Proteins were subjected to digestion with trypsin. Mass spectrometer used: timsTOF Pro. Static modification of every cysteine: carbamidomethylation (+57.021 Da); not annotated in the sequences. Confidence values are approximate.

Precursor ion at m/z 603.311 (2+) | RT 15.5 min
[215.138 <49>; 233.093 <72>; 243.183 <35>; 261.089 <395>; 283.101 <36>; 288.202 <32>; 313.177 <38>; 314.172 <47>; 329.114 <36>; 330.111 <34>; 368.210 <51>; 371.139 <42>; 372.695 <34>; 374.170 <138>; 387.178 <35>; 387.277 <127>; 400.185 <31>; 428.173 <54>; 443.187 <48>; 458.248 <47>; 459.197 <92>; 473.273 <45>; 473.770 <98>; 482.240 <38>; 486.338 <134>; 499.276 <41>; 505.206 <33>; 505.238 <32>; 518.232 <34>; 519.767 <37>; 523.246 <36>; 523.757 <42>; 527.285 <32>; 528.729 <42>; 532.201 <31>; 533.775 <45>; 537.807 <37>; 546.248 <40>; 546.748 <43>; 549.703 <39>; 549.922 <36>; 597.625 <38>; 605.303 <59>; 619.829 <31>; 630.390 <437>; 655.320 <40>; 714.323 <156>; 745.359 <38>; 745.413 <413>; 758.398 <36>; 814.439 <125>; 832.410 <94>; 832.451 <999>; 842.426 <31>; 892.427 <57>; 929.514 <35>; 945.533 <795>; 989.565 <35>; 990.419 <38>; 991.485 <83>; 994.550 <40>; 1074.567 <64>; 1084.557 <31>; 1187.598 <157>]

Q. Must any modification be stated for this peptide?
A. No modifications to list.

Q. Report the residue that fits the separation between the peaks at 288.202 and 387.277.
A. The interval measures 99.075 and matches valine (V), residue mass 99.068.

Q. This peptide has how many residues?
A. Number of residues: 11.

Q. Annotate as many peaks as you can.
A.
mz,ion
288.202,y2 +IR
387.277,y3 +V
486.338,y4 +V
630.390,y6 +GS
745.413,y7 +D
832.451,y8 +S
945.533,y9 +L
473.273,y9(2+)
1074.567,y10 +E
261.089,b2 +ME
374.170,b3 +L
814.439,y8-H2O
233.093,a2

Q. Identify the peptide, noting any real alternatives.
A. MELSDGSVVIR (near certain, 99%)

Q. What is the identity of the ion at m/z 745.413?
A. The ion y7 gives the peak at m/z 745.413; it corresponds to the last 7 residues (DGSVVIR), charge 1+.

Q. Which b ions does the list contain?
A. b2 and b3.

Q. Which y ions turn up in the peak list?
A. y2, y3, y4, y6, y7, y8, y9 and y10.